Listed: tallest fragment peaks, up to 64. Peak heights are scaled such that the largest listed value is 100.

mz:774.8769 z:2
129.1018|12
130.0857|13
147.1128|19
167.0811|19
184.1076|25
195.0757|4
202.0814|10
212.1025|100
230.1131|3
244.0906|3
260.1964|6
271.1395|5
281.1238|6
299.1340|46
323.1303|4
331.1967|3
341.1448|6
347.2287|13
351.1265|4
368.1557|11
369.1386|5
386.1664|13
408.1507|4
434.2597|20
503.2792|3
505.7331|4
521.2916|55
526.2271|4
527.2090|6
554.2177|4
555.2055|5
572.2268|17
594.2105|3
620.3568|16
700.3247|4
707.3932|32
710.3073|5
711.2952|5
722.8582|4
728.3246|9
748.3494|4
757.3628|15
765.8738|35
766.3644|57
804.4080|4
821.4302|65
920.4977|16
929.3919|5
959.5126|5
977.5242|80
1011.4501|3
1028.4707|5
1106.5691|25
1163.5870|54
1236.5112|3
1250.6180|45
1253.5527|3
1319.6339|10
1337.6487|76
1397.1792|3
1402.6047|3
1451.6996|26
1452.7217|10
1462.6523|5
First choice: PNSSGEGVNSVSSSIK
Chance of being right: 0.99
Alternatives: nothing close
Chemical formula: C62H105N19O27 | Monoisotopic mass: 1547.7427 Da | Precursor error: -2.2 ppm | Explained intensity: 89% | Bonds covered: 15 of 15 | Organism: Homo sapiens | Precursor neutral mass: 1547.739 Da | Order not fixed by the main ion series: none
Explained peaks:
212.1025 b2
977.5242 y10
1337.6487 y14
821.4302 y8
766.3644 precursor-NH3++
521.2916 y5
1163.5870 y12
299.1340 b3
1250.6180 y13
765.8738 precursor-H2O++
707.3932 y7
1451.6996 y15
1106.5691 y11
184.1076 a2
434.2597 y4
147.1128 y1
572.2268 b6
620.3568 y6
920.4977 y9
347.2287 y3
386.1664 b4
130.0857 y1-NH3
129.1018 y1-H2O
368.1557 b4-H2O
202.0814 internal NS
1319.6339 y14-H2O
728.3246 b8
260.1964 y2
281.1238 b3-H2O
369.1386 b4-NH3
1028.4707 b11
929.3919 b10
555.2055 b6-NH3
271.1395 a3
959.5126 y10-H2O
711.2952 b8-NH3
710.3073 b8-H2O
700.3247 a8
195.0757 b2-NH3
804.4080 y8-NH3
554.2177 b6-H2O
503.2792 y5-H2O
244.0906 internal GEG

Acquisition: Sample source (organism): Homo sapiens. The fragments were produced by HCD.